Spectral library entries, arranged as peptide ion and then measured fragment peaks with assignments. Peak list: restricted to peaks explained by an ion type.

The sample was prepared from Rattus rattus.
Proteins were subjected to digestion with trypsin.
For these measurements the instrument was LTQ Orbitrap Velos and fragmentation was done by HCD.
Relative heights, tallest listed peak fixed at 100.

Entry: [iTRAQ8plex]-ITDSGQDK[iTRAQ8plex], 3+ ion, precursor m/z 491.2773
[
101.0710=14 <Imm-Q>;
305.2092=38 <tag ion>;
338.6987=12 <y3-H2O++>;
390.2981=18 <a1>;
418.2937=100 <b1>;
451.3151=55 <y1>;
501.3307=16 <b2-H2O>;
519.3416=11 <b2>;
566.3419=35 <y2>;
634.3680=47 <b3>;
677.3750=8 <y3-NH3>
]
Estimated confidence: very strong